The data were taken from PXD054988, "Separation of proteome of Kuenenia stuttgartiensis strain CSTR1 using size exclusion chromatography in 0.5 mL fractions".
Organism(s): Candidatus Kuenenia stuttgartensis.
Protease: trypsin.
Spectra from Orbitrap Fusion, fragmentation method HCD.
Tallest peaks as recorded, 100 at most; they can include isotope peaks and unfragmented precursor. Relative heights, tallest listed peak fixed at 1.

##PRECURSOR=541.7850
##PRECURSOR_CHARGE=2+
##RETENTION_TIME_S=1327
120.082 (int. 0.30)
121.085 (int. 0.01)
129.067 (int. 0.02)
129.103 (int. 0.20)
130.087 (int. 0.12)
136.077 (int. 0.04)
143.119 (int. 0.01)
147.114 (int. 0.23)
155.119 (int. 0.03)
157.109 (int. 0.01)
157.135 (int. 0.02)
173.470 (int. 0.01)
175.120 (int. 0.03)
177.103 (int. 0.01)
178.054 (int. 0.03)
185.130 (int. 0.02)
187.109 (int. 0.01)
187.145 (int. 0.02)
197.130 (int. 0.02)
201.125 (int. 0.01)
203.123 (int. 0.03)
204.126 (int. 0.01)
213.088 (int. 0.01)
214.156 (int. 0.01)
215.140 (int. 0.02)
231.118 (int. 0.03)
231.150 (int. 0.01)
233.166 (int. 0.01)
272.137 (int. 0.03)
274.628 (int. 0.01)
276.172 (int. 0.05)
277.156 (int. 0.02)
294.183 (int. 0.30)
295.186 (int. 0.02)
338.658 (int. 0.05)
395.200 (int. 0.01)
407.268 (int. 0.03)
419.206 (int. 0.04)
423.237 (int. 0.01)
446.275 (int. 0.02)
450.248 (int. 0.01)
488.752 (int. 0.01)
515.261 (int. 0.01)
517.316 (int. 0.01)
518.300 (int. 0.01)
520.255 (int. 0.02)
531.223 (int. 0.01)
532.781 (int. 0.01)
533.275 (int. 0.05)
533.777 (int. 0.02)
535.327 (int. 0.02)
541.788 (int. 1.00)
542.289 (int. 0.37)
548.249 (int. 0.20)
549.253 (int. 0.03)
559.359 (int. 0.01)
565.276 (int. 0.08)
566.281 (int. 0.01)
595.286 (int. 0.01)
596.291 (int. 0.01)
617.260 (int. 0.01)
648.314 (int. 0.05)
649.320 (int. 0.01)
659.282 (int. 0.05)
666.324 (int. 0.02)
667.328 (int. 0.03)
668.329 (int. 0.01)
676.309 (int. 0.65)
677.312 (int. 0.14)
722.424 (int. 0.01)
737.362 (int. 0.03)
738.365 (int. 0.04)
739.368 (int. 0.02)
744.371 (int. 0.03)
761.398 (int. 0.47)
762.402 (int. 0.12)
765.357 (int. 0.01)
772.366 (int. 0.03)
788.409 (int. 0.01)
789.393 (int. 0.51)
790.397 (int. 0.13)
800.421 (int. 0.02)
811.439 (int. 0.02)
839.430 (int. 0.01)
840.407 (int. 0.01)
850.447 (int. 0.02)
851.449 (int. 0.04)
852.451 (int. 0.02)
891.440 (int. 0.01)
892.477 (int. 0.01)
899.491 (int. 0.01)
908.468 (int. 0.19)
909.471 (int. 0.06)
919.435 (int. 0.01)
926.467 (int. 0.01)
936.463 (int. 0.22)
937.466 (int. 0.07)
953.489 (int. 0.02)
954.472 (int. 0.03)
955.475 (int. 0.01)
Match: RDFEQIFK
Match confidence: 99%
Not ruled out: none
Mods: none | Theoretical neutral mass: 1081.5556 Da | Mass error: -0.2 ppm | Backbone bonds with an ion: 7 of 7 | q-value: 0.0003 | Stretches of unproven order: none
Fragment matches:
Imm-F 120.082
Imm-F isotope 121.085
y1-18 129.103
y1-17 130.087
y1 147.114
b2 272.137
b4(2+) 274.628
y2-18 276.172
y2-17 277.156
y2 294.183
y2 isotope 295.186
b5(2+) 338.658
b6(2+) 395.200
y3 407.268
b3 419.206
y4-18 517.316
y4-17 518.300
a4 520.255
b4-17 531.223
parent-18(2+) 532.781
parent-17(2+) 533.275
parent-17(2+) isotope 533.777
y4 535.327
parent(2+) 541.788
parent(2+) isotope 542.289
b4 548.249
b4 isotope 549.253
a5 648.314
a5 isotope 649.320
b5-17 659.282
b5 676.309
b5 isotope 677.312
a6 761.398
a6 isotope 762.402
b6-17 772.366
b6 789.393
b6 isotope 790.397
y6 811.439
a7 908.468
a7 isotope 909.471
b7-17 919.435
y7 926.467
b7 936.463
b7 isotope 937.466